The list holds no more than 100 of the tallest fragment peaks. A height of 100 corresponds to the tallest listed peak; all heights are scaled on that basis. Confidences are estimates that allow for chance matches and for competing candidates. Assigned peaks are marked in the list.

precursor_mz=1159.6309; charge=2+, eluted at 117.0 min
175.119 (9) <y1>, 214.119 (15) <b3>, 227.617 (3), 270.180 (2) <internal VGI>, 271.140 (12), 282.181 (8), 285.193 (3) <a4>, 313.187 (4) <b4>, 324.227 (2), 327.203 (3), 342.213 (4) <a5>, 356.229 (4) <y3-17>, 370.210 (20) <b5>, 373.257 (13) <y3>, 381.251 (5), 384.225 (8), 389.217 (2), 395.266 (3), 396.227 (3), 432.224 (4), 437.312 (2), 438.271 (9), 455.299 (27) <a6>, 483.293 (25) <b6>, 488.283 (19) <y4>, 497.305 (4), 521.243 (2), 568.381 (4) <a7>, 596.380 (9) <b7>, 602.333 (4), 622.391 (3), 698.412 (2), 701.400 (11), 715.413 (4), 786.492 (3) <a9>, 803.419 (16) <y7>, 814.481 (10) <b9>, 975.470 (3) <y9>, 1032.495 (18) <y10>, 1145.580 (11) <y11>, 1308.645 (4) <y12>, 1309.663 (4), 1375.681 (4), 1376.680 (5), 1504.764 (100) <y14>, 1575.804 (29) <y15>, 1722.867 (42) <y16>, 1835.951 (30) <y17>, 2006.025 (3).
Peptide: GGVVGIIFAPVYLGGDTVDDVVR - 90%
Chemical formula: C106H168N26O32
Theoretical neutral mass: 2317.2318 Da
Mass error: +6.7 ppm
Matched intensity: 79%
Source protein: Peptidase, M19 (Membrane dipeptidase) family (MXAN_3273, Q1D7A1)
Organism: Myxococcus xanthus

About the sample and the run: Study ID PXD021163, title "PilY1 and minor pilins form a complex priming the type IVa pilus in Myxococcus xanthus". Sample source (organism): Myxococcus xanthus DK 1622. Sample details: strain: DK1622 derivative. The proteins underwent trypsin digestion. The mass spectrometer was Q Exactive.